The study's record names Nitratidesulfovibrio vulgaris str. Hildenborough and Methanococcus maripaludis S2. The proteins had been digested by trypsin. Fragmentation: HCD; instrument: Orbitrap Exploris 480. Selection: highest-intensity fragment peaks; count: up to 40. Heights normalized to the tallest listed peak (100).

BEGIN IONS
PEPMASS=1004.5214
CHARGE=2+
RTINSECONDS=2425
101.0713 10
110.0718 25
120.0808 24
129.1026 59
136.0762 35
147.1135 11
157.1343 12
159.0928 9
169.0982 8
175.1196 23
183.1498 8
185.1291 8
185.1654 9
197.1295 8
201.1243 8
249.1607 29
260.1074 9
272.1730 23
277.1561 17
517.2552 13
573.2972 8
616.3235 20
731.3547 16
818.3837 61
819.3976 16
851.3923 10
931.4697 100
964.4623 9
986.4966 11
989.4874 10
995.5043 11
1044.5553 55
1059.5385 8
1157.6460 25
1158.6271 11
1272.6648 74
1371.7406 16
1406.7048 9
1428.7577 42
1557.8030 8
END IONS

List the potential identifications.
LYSSEGVDLIISDVNMPR
ID confidence: probable

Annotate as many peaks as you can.
931.4697 -> y8, 1272.6648 -> y11, 818.3837 -> y7, 1044.5553 -> y9, 1428.7577 -> y13, 136.0762 -> Y immonium, 249.1607 -> a2, 1157.6460 -> y10, 272.1730 -> y2, 175.1196 -> y1, 616.3235 -> y5, 277.1561 -> b2, 731.3547 -> y6, 1371.7406 -> y12, 517.2552 -> y4, 995.5043 -> p-H2O++, 964.4623 -> b9, 1059.5385 -> b10-H2O, 201.1243 -> internal IS, 1557.8030 -> y14

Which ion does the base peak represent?
The identity of the m/z 931.4697 peak is y8: the last 8 residues (ISDVNMPR), charge 1+.